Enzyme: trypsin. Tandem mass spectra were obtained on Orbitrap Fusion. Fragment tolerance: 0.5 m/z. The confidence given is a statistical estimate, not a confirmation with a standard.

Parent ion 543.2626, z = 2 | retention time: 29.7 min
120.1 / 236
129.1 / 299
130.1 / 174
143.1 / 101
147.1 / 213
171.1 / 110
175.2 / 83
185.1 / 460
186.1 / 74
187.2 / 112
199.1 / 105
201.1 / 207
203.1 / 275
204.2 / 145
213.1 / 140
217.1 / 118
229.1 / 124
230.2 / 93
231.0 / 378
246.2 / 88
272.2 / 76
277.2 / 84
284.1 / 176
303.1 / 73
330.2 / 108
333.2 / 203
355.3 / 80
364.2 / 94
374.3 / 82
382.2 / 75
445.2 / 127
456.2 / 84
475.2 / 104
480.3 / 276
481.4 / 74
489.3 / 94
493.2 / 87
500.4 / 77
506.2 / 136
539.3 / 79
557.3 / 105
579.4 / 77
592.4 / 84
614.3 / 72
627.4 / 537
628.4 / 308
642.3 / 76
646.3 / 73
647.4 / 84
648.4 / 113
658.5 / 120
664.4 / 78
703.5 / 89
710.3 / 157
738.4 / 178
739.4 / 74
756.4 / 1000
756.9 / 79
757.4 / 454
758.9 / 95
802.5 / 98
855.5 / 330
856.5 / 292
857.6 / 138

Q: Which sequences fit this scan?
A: DDVEFFSVK [0.99]

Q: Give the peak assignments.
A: 120.1 (imm F) | 129.1 (y1-18) | 147.1 (y1) | 203.1 (a2) | 213.1 (b2-18) | 229.1 (y2-17) | 231.0 (b2) | 246.2 (y2) | 330.2 (b3) | 333.2 (y3) | 480.3 (y4) | 481.4 (y4 iso1) | 627.4 (y5) | 738.4 (y6-18) | 756.4 (y6) | 855.5 (y7)